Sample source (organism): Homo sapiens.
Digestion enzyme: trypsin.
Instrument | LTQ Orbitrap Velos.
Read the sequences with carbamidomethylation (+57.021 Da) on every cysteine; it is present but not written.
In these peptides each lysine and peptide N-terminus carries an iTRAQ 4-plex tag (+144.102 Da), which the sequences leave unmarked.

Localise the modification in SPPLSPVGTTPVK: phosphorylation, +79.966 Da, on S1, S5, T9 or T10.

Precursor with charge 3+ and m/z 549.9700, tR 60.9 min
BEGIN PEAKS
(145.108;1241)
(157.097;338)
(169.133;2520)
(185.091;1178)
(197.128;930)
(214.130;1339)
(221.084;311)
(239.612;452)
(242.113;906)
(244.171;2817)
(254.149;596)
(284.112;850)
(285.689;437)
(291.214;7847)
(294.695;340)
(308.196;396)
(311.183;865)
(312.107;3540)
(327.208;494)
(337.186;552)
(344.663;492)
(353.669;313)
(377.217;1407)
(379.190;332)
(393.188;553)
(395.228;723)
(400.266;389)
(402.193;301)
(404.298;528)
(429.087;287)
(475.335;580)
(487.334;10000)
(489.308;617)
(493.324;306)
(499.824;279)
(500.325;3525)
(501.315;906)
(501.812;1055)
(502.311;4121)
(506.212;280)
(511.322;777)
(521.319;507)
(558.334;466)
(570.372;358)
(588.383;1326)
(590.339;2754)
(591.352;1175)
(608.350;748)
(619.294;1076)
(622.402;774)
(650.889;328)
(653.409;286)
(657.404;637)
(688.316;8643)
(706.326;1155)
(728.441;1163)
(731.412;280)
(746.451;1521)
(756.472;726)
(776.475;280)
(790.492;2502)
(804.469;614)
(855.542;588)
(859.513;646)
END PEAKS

The modified site is S1, giving S(+79.97)PPLSPVGTTPVK. The fragment evidence, b1+ at 312.107, b3+ at 506.212 and b4+ at 619.294, agrees with S1 but not with S5. A fit to b1+ at 312.107, b5+ at 706.326 and y6+ at 746.451 is obtained with S1 and not with T9. Modification at S1 explains b1+ at 312.107, y4+ at 588.383 and y6+ at 746.451; modification at T10 does not.

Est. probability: 99%
Interpreted peaks: 145.108: whole tag, 157.097: internal VG, 169.133: internal PV-CO, 185.091: internal SP, 197.128: internal PV, 244.171: y3++, 254.149: internal PVG, 284.112: a1+, 285.689: y4-H2O++, 291.214: y1+, 294.695: y4++, 308.196: internal PPL, 311.183: b2-H3PO4+, 312.107: b1+, 395.228: internal PPLS, 487.334: y3+, 506.212: b3+, 521.319: b4-H3PO4+, 570.372: y4-H2O+, 588.383: y4+, 591.352: internal PPLSPV, 608.350: b5-H3PO4+, 619.294: b4+, 688.316: b5-H2O+, 706.326: b5+, 728.441: y6-H2O+, 746.451: y6+, 804.469: b7-H3PO4+